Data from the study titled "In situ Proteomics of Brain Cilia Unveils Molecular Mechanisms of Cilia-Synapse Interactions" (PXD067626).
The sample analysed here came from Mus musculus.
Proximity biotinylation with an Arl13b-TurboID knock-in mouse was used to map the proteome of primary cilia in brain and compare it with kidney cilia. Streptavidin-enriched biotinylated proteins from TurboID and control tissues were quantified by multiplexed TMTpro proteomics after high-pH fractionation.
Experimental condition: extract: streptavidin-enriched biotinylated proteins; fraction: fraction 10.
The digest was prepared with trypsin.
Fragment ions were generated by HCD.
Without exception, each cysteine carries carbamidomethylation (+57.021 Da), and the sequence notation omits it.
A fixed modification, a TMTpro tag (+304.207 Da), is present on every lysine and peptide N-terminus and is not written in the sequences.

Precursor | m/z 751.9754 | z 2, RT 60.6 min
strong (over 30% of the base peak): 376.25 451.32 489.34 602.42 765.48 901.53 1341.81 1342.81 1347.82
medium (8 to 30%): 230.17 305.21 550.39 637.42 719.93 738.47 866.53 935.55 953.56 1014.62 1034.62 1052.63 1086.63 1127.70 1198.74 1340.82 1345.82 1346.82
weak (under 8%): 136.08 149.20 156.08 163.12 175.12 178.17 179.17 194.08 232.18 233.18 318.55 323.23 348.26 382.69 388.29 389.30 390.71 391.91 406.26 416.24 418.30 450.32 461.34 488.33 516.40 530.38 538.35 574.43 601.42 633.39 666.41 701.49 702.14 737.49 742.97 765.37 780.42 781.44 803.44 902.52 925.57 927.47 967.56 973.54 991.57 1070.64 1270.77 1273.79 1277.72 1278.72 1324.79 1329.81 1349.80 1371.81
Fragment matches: 451.32 -> y1 | 550.39 -> y2 | 637.42 -> y3 | 738.47 -> y4 | 901.53 -> y5 | 1014.62 -> y6 | 1127.70 -> y7 | 376.25 -> b1 | 489.34 -> b2 | 602.42 -> b3 | 765.48 -> b4 | 866.53 -> b5 | 953.56 -> b6 | 1052.63 -> b7 | 935.55 -> b6-H2O | 1034.62 -> b7-H2O | 348.26 -> a1 | 461.34 -> a2 | 574.43 -> a3 | 737.49 -> a4 | 925.57 -> a6 | 742.97 -> p-H2O++ | 136.08 -> Imm-Y | 305.21 -> cleaved tag
Plausible peptides:
1. ALIYTSVK (prob. 0.99)
PTMs: only the fixed ones; Bond coverage: 7 of 7; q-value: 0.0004; Peptide ends: one end was not made by the enzyme; Stretches of unproven order: none